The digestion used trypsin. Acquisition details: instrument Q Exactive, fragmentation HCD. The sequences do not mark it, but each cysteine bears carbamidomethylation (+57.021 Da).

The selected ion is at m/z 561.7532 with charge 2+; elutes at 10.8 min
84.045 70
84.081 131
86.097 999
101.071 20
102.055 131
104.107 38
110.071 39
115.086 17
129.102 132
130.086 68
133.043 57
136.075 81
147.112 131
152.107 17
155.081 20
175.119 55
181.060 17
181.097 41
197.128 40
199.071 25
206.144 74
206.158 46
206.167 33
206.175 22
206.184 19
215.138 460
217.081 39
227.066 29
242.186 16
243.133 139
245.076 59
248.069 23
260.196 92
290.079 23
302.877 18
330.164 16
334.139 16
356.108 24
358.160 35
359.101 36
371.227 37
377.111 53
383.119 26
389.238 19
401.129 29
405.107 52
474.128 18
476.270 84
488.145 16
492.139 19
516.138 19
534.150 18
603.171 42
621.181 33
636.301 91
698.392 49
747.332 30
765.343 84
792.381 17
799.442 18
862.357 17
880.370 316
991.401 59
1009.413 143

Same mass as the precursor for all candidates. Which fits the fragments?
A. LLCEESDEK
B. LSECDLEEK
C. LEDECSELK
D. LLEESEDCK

Option C.

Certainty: 0.99
Annotated peaks: immonium E-H2O 84.045, immonium K-NH3 84.081, immonium L/I 86.097, immonium E 102.055, y1-H2O+ 129.102, y1-NH3+ 130.086, immonium C(cam) 133.043, y1+ 147.112, internal-SE-H2O 199.071, a2+ 215.138, internal-SE 217.081, internal-ED-H2O 227.066, y2-H2O+ 242.186, b2+ 243.133, internal-ED 245.076, internal-CS 248.069, y2+ 260.196, internal-EC 290.079, a3+ 330.164, b3+ 358.160, internal-ECS-H2O 359.101, y3-H2O+ 371.227, internal-ECS 377.111, y3+ 389.238, internal-DEC 405.107, y4+ 476.270, internal-DECS 492.139, internal-EDEC 534.150, y5+ 636.301, y6-H2O+ 747.332, y6+ 765.343, y7-H2O+ 862.357, y7+ 880.370, y8-H2O+ 991.401, y8+ 1009.413